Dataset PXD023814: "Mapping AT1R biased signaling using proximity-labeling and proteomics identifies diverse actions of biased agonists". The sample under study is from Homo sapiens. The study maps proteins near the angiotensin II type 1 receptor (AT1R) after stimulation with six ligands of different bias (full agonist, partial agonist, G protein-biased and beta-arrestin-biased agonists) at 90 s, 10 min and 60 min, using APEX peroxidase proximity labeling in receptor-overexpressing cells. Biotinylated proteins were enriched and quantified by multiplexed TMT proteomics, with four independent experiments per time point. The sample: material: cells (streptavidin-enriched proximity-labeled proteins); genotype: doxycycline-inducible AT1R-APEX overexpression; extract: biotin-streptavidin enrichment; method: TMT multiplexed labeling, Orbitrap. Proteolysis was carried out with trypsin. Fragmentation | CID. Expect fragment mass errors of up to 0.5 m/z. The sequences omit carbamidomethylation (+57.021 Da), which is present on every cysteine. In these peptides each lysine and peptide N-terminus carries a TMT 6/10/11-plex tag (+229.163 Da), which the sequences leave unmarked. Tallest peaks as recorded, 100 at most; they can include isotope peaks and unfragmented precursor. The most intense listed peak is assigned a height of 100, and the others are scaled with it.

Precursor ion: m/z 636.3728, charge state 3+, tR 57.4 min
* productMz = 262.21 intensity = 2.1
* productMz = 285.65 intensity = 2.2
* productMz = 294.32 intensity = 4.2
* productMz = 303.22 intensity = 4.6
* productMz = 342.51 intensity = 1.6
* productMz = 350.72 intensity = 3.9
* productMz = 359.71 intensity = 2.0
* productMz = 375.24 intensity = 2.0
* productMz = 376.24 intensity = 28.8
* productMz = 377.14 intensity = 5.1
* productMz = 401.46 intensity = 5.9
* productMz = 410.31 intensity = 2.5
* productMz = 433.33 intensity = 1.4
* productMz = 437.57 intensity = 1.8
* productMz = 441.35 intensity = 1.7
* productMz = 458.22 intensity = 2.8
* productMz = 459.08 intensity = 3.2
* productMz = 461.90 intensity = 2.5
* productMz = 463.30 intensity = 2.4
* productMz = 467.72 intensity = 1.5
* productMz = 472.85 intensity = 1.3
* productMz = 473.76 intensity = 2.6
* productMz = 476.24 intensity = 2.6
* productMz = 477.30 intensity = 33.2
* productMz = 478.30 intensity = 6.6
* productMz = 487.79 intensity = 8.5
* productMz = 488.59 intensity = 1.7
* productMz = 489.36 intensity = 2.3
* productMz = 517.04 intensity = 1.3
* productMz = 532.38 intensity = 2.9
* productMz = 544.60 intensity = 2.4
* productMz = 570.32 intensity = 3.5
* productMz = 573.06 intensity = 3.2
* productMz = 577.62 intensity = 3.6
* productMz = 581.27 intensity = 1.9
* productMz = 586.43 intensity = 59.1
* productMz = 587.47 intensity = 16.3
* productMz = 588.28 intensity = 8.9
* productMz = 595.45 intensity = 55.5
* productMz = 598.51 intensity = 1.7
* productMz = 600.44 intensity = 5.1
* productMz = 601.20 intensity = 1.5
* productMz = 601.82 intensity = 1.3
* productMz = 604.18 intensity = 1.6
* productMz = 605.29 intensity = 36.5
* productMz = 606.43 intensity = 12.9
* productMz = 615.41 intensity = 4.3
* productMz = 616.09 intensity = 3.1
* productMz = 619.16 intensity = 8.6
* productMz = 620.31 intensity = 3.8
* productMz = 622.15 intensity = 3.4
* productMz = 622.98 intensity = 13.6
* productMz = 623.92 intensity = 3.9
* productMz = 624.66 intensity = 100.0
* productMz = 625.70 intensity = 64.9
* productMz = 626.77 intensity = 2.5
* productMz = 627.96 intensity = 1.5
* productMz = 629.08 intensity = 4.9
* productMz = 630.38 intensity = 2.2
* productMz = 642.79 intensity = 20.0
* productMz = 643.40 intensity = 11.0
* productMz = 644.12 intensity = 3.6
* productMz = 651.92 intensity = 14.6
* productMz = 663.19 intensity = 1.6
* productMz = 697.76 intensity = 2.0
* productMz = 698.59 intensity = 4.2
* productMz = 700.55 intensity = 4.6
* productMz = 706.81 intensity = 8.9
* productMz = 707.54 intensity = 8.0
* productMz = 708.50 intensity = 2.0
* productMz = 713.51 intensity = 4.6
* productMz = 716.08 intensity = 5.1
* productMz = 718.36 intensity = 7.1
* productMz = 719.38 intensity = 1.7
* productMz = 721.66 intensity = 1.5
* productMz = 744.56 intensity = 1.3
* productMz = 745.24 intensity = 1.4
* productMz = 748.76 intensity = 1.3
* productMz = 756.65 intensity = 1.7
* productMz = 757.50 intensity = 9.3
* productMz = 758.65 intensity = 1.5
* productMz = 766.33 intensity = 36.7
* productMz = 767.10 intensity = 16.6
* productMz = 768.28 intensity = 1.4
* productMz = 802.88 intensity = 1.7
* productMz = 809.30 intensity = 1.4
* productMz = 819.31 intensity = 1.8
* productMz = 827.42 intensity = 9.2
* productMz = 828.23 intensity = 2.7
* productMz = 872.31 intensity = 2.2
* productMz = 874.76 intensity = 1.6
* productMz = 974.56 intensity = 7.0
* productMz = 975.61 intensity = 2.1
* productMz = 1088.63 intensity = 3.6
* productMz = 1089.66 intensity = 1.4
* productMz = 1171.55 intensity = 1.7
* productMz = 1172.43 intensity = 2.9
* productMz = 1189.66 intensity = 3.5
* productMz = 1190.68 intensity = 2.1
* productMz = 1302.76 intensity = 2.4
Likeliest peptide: QLEINFNTLQTK
How sure: 99%
Modified residues: only the fixed ones
Calculated mass: 1906.0930 Da
Explained intensity: 50%
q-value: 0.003
Observed mass: 1906.097 Da
Cleavage: one end was not made by the enzyme
Stretches of unproven order: Q1-E3
Assigned peaks: 376.24: y1+; 477.30: y2+; 605.29: y3+; 303.22: y3++; 718.36: y4+; 359.71: y4++; 410.31: y5++; 600.44: b3+; 713.51: b4+; 827.42: b5+; 974.56: b6+; 487.79: b6++; 1088.63: b7+; 1189.66: b8+; 595.45: b8++; 1302.76: b9+; 651.92: b9++; 766.33: b11++; 586.43: b8-H2O++; 642.79: b9-H2O++; 706.81: b10-H2O++; 757.50: b11-H2O++; 377.14: y1+ isotope; 478.30: y2+ isotope; 606.43: y3+ isotope; 719.38: y4+ isotope; 828.23: b5+ isotope; 975.61: b6+ isotope; 1089.66: b7+ isotope; 1190.68: b8+ isotope